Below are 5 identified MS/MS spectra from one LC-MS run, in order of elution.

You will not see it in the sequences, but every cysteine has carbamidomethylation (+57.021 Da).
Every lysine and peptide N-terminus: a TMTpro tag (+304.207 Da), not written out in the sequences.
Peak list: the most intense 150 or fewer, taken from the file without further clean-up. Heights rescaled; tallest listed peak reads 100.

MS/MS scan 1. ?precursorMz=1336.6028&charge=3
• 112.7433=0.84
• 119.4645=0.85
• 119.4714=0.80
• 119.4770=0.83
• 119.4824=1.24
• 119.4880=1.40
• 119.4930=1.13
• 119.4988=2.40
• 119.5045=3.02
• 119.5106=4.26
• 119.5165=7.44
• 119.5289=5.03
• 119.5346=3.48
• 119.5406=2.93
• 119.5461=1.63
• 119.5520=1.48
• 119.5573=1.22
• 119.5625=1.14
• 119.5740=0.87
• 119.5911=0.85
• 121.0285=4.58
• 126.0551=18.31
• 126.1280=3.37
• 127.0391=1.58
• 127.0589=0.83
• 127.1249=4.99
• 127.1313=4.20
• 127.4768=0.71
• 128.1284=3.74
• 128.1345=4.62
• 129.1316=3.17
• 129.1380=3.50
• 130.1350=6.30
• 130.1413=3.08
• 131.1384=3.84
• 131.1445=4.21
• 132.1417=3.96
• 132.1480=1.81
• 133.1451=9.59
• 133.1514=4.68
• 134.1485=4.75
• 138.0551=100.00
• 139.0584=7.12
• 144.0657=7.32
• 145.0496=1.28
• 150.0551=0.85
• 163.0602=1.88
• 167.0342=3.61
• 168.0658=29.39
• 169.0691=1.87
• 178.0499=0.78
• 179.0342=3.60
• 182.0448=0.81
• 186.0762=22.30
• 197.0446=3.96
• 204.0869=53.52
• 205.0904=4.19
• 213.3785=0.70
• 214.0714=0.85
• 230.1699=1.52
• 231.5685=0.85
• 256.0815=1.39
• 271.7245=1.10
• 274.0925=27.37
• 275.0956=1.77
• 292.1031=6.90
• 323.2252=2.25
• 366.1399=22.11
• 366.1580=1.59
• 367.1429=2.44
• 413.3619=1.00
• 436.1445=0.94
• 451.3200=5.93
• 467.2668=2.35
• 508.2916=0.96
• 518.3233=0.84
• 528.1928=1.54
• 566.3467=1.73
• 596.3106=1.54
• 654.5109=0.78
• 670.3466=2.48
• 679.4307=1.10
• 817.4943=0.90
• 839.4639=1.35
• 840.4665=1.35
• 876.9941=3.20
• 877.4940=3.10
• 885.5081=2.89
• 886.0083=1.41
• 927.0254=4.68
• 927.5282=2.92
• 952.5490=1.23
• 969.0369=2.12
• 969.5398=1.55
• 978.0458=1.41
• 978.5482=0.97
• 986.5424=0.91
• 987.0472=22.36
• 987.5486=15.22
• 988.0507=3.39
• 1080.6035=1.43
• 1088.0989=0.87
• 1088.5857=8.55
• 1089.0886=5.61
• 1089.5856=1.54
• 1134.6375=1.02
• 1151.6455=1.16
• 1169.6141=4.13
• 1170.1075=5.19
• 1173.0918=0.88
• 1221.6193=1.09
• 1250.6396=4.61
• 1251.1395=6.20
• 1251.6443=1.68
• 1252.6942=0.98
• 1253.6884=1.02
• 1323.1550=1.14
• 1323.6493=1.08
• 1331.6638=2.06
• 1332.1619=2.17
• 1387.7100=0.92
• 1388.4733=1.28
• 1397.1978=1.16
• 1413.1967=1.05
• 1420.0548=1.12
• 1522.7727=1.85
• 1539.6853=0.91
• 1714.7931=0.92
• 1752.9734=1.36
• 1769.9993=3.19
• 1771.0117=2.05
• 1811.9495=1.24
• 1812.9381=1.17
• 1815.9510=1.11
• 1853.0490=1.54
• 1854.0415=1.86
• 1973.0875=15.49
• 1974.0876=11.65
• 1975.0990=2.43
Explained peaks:
mz,ion
451.3200,y1 +K
566.3467,y2 +D
679.4307,y3 +I
839.4639,y4 +C
952.5490,y5 +I
1080.6035,y6 +Q
1151.6455,y7 +A
138.0551,HexNAc fragment
144.0657,HexNAc fragment
168.0658,HexNAc-2H2O
186.0762,HexNAc-H2O
204.0869,HexNAc
274.0925,NeuAc-H2O
292.1031,NeuAc
366.1399,HexHexNAc
528.1928,Hex2HexNAc
885.5081,Y0(2+)
987.0472,Y1(2+)
1088.5857,Y2(2+)
1169.6141,Y3(2+)
1250.6396,Y4(2+)
1331.6638,Y5(2+)
1769.9993,Y0
1973.0875,Y1
126.1280,reporter
127.1249,reporter
127.1313,reporter
128.1284,reporter
128.1345,reporter
129.1316,reporter
129.1380,reporter
130.1350,reporter
130.1413,reporter
131.1384,reporter
131.1445,reporter
132.1417,reporter
132.1480,reporter
133.1451,reporter
133.1514,reporter
134.1485,reporter
139.0584,HexNAc fragment isotope
169.0691,HexNAc-2H2O isotope
205.0904,HexNAc isotope
275.0956,NeuAc-H2O isotope
367.1429,HexHexNAc isotope
840.4665,y4 isotope
886.0083,Y0(2+) isotope
987.5486,Y1(2+) isotope
988.0507,Y1(2+) 2nd isotope
1089.0886,Y2(2+) isotope
1089.5856,Y2(2+) 2nd isotope
1170.1075,Y3(2+) isotope
1251.1395,Y4(2+) isotope
1251.6443,Y4(2+) 2nd isotope
1332.1619,Y5(2+) isotope
1771.0117,Y0 isotope
1974.0876,Y1 isotope
1975.0990,Y1 2nd isotope
Top hit: N(HexNAc4Hex7NeuAc1)VTAQICIDK
Estimated probability: 90%
Modifications: an N-glycan of composition HexNAc4Hex7NeuAc1 on N1
Calculated monoisotopic mass: 4006.7829 Da
Mass error: +0.9 ppm
Organism: Homo sapiens

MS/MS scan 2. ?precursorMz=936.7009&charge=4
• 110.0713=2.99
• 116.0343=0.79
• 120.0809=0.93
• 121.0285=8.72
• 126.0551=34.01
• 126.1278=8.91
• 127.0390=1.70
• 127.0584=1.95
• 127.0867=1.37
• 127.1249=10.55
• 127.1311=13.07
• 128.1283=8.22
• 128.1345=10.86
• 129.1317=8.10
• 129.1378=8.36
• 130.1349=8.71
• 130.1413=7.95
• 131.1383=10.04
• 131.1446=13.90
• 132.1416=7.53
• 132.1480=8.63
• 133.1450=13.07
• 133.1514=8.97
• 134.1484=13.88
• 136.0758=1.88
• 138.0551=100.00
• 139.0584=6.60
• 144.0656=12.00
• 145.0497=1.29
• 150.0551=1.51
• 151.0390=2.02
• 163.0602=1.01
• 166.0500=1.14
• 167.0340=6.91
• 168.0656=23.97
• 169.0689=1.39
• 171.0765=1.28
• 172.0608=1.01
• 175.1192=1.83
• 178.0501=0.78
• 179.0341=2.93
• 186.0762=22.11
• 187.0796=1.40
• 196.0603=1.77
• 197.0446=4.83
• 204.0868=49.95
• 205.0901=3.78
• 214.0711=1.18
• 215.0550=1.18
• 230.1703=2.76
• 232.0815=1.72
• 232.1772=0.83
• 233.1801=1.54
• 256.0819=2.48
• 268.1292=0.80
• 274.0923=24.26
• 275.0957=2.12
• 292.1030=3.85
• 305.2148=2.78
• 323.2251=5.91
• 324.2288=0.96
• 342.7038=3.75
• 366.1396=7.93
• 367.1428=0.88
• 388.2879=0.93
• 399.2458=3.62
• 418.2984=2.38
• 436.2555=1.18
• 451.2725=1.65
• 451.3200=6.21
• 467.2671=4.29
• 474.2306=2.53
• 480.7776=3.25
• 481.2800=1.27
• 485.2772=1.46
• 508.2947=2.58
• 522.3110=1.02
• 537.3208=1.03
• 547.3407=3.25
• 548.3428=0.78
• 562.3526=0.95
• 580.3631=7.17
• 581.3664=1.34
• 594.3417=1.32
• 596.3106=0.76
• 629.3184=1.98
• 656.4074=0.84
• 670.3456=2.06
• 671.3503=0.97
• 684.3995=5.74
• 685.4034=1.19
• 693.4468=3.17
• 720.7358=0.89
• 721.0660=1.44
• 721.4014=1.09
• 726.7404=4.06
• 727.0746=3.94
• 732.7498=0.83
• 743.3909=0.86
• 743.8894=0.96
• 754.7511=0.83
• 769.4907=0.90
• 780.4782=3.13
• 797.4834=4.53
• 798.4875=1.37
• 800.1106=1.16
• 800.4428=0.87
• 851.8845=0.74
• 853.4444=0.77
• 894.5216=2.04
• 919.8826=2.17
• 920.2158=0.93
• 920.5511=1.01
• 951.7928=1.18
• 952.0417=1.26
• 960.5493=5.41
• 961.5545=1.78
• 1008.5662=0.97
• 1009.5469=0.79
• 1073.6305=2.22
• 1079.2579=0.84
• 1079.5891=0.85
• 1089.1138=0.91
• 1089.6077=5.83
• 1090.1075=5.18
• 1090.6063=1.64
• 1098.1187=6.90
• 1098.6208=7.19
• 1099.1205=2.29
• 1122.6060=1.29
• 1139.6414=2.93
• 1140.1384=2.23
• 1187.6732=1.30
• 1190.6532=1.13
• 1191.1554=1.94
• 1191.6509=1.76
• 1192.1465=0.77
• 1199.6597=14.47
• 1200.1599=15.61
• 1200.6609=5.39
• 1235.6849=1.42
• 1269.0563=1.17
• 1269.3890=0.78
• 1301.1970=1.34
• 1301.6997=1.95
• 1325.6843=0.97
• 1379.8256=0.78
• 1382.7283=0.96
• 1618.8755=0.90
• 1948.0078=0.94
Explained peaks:
mz,ion
451.3200,y1 +K
580.3631,y2 +E
693.4468,y3 +I
780.4782,y4 +S
894.5216,y5 +N
1122.6060,y7 +NN
1235.6849,y8 +L
418.2984,b1 +L
547.3407,b2 +E
684.3995,b3 +H
342.7038,b3(2+)
797.4834,b4 +L
399.2458,b4(2+)
960.5493,b5 +Y
480.7776,b5(2+)
1073.6305,b6 +L
537.3208,b6(2+)
1187.6732,b7 +N
594.3417,b7(2+)
562.3526,y2-H2O
769.4907,a4
138.0551,HexNAc fragment
144.0656,HexNAc fragment
168.0656,HexNAc-2H2O
186.0762,HexNAc-H2O
204.0868,HexNAc
274.0923,NeuAc-H2O
292.1030,NeuAc
366.1396,HexHexNAc
800.1106,Y1(3+)
1098.1187,Y0(2+)
1199.6597,Y1(2+)
1301.1970,Y2(2+)
110.0713,Imm-H
136.0758,Imm-Y
305.2148,whole tag
126.1278,reporter
127.1249,reporter
127.1311,reporter
128.1283,reporter
128.1345,reporter
129.1317,reporter
129.1378,reporter
130.1349,reporter
130.1413,reporter
131.1383,reporter
131.1446,reporter
132.1416,reporter
132.1480,reporter
133.1450,reporter
133.1514,reporter
134.1484,reporter
139.0584,HexNAc fragment isotope
169.0689,HexNAc-2H2O isotope
187.0796,HexNAc-H2O isotope
205.0901,HexNAc isotope
275.0957,NeuAc-H2O isotope
367.1428,HexHexNAc isotope
481.2800,b5(2+) isotope
548.3428,b2 isotope
581.3664,y2 isotope
685.4034,b3 isotope
798.4875,b4 isotope
800.4428,Y1(3+) isotope
961.5545,b5 isotope
1098.6208,Y0(2+) isotope
1099.1205,Y0(2+) 2nd isotope
1200.1599,Y1(2+) isotope
1200.6609,Y1(2+) 2nd isotope
1301.6997,Y2(2+) isotope
Top hit: LEHLYLNN(HexNAc3Hex4NeuAc1)NSIEK
Estimated probability: 90%
Modifications: an N-glycan of composition HexNAc3Hex4NeuAc1 on N8
Calculated monoisotopic mass: 3742.7691 Da
Mass error: +1.4 ppm
Organism: Homo sapiens

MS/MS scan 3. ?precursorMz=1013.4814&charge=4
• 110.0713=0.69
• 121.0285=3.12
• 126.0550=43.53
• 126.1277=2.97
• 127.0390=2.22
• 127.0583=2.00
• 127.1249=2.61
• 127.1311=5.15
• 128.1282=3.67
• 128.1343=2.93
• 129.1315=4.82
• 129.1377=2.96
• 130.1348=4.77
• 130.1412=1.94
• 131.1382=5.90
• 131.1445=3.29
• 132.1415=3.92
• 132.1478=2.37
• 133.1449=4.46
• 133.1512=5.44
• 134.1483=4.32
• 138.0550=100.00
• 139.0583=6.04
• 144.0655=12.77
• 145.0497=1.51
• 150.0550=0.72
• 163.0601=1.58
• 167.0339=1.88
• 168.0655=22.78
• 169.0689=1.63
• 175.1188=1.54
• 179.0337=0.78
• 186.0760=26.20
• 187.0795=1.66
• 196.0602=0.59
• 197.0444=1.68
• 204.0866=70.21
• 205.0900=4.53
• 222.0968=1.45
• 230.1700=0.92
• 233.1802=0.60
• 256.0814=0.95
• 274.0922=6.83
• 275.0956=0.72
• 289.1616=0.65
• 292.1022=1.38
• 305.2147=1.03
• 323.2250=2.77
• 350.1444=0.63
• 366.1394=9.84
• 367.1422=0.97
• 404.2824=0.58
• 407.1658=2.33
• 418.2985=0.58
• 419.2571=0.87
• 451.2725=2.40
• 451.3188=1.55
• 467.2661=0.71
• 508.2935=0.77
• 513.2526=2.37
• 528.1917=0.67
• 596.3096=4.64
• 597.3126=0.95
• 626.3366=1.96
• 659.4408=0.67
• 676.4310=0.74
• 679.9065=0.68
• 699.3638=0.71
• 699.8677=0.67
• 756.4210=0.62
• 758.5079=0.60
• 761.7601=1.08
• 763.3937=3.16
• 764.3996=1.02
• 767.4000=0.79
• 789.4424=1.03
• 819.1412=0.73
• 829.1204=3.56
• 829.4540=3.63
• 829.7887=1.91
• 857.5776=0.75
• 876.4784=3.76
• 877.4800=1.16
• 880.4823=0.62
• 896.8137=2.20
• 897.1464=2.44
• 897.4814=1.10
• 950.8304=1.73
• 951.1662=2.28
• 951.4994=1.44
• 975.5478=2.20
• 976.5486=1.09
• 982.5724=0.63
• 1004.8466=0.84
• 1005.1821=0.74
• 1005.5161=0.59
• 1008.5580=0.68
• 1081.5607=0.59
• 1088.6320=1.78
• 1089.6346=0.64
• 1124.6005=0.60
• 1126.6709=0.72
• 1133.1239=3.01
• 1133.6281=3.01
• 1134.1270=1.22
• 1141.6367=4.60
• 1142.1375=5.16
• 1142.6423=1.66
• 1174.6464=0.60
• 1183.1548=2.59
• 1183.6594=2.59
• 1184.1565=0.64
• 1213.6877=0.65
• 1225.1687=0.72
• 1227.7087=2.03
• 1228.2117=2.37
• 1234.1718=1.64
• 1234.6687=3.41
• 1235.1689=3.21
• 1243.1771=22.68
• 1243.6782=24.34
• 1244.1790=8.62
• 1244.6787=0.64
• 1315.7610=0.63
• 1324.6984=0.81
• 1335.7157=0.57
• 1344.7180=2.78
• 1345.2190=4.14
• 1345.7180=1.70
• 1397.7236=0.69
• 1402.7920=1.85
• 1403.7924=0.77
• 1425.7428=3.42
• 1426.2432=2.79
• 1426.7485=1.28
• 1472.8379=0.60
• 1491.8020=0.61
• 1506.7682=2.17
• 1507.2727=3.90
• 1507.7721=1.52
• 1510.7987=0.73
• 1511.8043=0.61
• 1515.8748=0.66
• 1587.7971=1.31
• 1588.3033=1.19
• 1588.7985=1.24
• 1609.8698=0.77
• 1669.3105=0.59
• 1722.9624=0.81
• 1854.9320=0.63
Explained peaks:
mz,ion
175.1188,y1 +R
513.2526,y4 +SHN
626.3366,y5 +L
763.3937,y6 +H
876.4784,y7 +L
975.5478,y8 +V
1088.6320,y9 +L
1402.7920,y12 +SNL
138.0550,HexNAc fragment
144.0655,HexNAc fragment
168.0655,HexNAc-2H2O
186.0760,HexNAc-H2O
204.0866,HexNAc
366.1394,HexHexNAc
829.1204,Y1(3+)
896.8137,Y2(3+)
950.8304,Y3(3+)
1141.6367,Y0(2+)
1243.1771,Y1(2+)
1344.7180,Y2(2+)
1425.7428,Y3(2+)
1506.7682,Y4(2+)
1587.7971,Y5(2+)
305.2147,whole tag
126.1277,reporter
127.1249,reporter
127.1311,reporter
128.1282,reporter
128.1343,reporter
129.1315,reporter
129.1377,reporter
130.1348,reporter
130.1412,reporter
131.1382,reporter
131.1445,reporter
132.1415,reporter
132.1478,reporter
133.1449,reporter
133.1512,reporter
134.1483,reporter
139.0583,HexNAc fragment isotope
169.0689,HexNAc-2H2O isotope
187.0795,HexNAc-H2O isotope
205.0900,HexNAc isotope
367.1422,HexHexNAc isotope
764.3996,y6 isotope
829.4540,Y1(3+) isotope
829.7887,Y1(3+) 2nd isotope
877.4800,y7 isotope
897.1464,Y2(3+) isotope
897.4814,Y2(3+) 2nd isotope
951.1662,Y3(3+) isotope
951.4994,Y3(3+) 2nd isotope
976.5486,y8 isotope
1089.6346,y9 isotope
1142.1375,Y0(2+) isotope
1142.6423,Y0(2+) 2nd isotope
1243.6782,Y1(2+) isotope
1244.1790,Y1(2+) 2nd isotope
1244.6787,Y1(2+) 3rd isotope
1345.2190,Y2(2+) isotope
1345.7180,Y2(2+) 2nd isotope
1403.7924,y12 isotope
1426.2432,Y3(2+) isotope
1426.7485,Y3(2+) 2nd isotope
1507.2727,Y4(2+) isotope
1507.7721,Y4(2+) 2nd isotope
1588.3033,Y5(2+) isotope
1588.7985,Y5(2+) 2nd isotope
Top hit: NSFNISNLLVLHLSHNR with an N-glycan of about 1769 Da, composition not settled
Estimated probability: 90%

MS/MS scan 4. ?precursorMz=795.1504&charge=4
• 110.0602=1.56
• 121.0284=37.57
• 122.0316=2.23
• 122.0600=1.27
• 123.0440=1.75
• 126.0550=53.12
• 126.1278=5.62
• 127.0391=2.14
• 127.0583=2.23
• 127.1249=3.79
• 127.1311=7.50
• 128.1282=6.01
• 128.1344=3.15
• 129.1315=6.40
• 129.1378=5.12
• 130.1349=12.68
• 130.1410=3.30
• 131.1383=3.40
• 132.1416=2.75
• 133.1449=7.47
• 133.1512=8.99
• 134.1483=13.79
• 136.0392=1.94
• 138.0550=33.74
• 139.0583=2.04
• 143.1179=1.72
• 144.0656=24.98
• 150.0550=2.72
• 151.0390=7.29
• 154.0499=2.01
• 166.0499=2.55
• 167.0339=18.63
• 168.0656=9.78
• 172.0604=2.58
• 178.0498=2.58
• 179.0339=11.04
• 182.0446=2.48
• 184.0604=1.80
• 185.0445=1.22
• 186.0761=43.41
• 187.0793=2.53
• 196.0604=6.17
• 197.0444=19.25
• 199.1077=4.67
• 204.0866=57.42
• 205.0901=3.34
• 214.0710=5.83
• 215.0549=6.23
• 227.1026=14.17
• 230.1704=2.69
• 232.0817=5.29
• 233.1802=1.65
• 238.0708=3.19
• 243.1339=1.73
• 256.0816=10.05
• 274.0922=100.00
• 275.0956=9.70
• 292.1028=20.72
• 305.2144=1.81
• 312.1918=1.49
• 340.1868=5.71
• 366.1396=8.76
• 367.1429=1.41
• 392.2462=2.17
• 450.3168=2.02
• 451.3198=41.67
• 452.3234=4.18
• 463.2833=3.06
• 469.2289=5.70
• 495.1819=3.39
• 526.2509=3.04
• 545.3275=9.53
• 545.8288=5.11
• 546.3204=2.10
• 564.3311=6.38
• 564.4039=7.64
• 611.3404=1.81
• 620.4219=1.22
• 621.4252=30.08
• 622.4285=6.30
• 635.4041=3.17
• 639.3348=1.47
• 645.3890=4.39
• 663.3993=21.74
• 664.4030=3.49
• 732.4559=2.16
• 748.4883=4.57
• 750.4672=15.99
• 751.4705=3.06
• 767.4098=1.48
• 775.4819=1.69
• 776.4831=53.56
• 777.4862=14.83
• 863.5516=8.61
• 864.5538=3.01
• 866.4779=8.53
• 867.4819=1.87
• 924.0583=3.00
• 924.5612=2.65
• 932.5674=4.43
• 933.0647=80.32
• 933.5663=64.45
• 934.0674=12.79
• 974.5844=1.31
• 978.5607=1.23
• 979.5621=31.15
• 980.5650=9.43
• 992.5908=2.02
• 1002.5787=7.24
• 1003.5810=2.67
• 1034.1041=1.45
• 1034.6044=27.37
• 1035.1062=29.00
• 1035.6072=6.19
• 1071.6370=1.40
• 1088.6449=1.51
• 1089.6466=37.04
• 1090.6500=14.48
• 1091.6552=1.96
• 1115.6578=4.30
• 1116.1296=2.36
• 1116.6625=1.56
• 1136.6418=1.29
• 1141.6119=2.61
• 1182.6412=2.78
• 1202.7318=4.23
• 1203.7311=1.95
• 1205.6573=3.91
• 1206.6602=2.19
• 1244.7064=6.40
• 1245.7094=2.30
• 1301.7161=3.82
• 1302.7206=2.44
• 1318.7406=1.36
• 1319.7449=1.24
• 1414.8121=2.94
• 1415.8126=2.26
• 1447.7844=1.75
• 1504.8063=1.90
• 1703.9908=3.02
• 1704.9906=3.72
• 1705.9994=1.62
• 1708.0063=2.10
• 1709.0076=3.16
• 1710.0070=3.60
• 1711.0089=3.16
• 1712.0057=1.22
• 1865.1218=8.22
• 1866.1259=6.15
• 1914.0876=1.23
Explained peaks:
mz,ion
451.3198,y1 +K
564.4039,y2 +I
621.4252,y3 +G
750.4672,y4 +E
863.5516,y5 +I
992.5908,y6 +E
1089.6466,y7 +P
545.3275,y7(2+)
1202.7318,y8 +I
392.2462,b1 +S
463.2833,b2 +A
564.3311,b3 +T
663.3993,b4 +V
776.4831,b5 +I
1002.5787,b7 +PE
1115.6578,b8 +I
1244.7064,b9 +E
1301.7161,b10 +G
1414.8121,b11 +I
732.4559,y4-H2O
974.5844,y6-H2O
1071.6370,y7-H2O
546.3204,b3-H2O
645.3890,b4-H2O
635.4041,a4
748.4883,a5
138.0550,HexNAc fragment
144.0656,HexNAc fragment
168.0656,HexNAc-2H2O
186.0761,HexNAc-H2O
204.0866,HexNAc
274.0922,NeuAc-H2O
292.1028,NeuAc
366.1396,HexHexNAc
933.0647,Y0(2+)
1034.6044,Y1(2+)
1865.1218,Y0
199.1077,int. PE-CO
227.1026,int. PE
243.1339,int. EI
340.1868,int. IPE
469.2289,int. PEIE
526.2509,int. PEIEG
639.3348,int. PEIEGI
305.2144,whole tag
126.1278,reporter
127.1249,reporter
127.1311,reporter
128.1282,reporter
128.1344,reporter
129.1315,reporter
129.1378,reporter
130.1349,reporter
130.1410,reporter
131.1383,reporter
132.1416,reporter
133.1449,reporter
133.1512,reporter
134.1483,reporter
139.0583,HexNAc fragment isotope
187.0793,HexNAc-H2O isotope
205.0901,HexNAc isotope
275.0956,NeuAc-H2O isotope
367.1429,HexHexNAc isotope
452.3234,y1 isotope
545.8288,y7(2+) isotope
622.4285,y3 isotope
664.4030,b4 isotope
751.4705,y4 isotope
777.4862,b5 isotope
864.5538,y5 isotope
933.5663,Y0(2+) isotope
934.0674,Y0(2+) 2nd isotope
1003.5810,b7 isotope
1035.1062,Y1(2+) isotope
1035.6072,Y1(2+) 2nd isotope
1090.6500,y7 isotope
1091.6552,y7 2nd isotope
1116.6625,b8 isotope
1203.7311,y8 isotope
1245.7094,b9 isotope
1302.7206,b10 isotope
1415.8126,b11 isotope
1866.1259,Y0 isotope
Top hit: SATVIPEIEGIK, carrying O-linked sugar of composition HexNAc2Hex2NeuAc2 (+1312.455 Da) at an undetermined site
Estimated probability: 90%

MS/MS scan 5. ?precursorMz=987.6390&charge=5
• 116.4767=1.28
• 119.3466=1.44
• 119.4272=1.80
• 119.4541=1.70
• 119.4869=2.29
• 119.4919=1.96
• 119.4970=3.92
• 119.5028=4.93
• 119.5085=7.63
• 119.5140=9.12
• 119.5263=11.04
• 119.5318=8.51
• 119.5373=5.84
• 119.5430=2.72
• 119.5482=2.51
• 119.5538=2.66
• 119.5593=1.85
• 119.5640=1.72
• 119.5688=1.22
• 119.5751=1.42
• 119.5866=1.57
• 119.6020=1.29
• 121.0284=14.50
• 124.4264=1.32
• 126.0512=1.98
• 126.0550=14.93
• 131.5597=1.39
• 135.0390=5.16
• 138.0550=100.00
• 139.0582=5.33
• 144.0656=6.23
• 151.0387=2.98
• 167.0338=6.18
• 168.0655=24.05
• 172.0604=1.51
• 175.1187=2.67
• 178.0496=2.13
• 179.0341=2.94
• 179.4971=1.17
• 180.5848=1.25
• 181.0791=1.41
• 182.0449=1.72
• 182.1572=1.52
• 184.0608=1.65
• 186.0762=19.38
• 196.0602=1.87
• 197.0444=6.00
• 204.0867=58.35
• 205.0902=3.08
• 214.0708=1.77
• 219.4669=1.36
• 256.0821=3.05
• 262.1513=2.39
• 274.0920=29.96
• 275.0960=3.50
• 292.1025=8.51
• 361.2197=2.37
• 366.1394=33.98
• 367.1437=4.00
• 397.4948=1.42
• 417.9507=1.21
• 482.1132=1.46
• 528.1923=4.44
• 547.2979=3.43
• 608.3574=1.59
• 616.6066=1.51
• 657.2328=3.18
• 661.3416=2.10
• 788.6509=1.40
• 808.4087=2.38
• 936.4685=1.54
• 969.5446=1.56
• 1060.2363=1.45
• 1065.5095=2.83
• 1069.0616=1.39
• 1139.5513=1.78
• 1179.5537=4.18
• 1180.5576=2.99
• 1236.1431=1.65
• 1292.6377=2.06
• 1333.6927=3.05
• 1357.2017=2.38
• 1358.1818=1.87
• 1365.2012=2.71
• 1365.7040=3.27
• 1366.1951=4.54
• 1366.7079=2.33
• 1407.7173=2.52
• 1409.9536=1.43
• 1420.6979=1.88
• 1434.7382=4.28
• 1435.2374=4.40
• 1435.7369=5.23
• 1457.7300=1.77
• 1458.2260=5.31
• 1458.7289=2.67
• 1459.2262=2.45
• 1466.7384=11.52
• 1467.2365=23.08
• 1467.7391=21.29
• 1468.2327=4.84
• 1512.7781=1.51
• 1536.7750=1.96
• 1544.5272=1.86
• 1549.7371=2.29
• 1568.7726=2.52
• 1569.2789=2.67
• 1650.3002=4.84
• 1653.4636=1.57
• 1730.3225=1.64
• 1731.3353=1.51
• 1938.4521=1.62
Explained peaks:
mz,ion
175.1187,y1 +R
262.1513,y2 +S
361.2197,y3 +V
547.2979,y4 +W
661.3416,y5 +N
808.4087,y6 +F
936.4685,y7 +Q
1065.5095,y8 +E
1179.5537,y9 +N
1292.6377,y10 +L
1420.6979,y11 +Q
1549.7371,y12 +E
138.0550,HexNAc fragment
144.0656,HexNAc fragment
168.0655,HexNAc-2H2O
186.0762,HexNAc-H2O
204.0867,HexNAc
274.0920,NeuAc-H2O
292.1025,NeuAc
366.1394,HexHexNAc
528.1923,Hex2HexNAc
657.2328,HexHexNAcNeuAc
1365.2012,Y0(2+)
1466.7384,Y1(2+)
1730.3225,Y4(2+)
139.0582,HexNAc fragment isotope
205.0902,HexNAc isotope
275.0960,NeuAc-H2O isotope
367.1437,HexHexNAc isotope
1180.5576,y9 isotope
1365.7040,Y0(2+) isotope
1366.1951,Y0(2+) 2nd isotope
1366.7079,Y0(2+) 3rd isotope
1467.2365,Y1(2+) isotope
1467.7391,Y1(2+) 2nd isotope
1468.2327,Y1(2+) 3rd isotope
Top hit: M(ox)LN(HexNAc4Hex5NeuAc2)TSSLLEQLNEQFNWVSR
Estimated probability: 90%
Modifications: oxidation on M1 and an N-glycan of composition HexNAc4Hex5NeuAc2 on N3
Calculated monoisotopic mass: 4933.1540 Da
Mass error: +0.9 ppm
Organism: Homo sapiens

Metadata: Taxon: Homo sapiens. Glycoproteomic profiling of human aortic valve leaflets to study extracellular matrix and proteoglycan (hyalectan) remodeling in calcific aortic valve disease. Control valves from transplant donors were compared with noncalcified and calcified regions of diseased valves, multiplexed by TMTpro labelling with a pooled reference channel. The sample: material: aortic valve leaflet; extract: guanidine HCl extract, glycopeptide enriched (HILIC-Z); multiplexed groups: control valve, noncalcified and calcified regions of diseased valve, pooled reference. The enzyme used for digestion was trypsin. The instrument was Orbitrap Ascend, and the fragmentation method was HCD.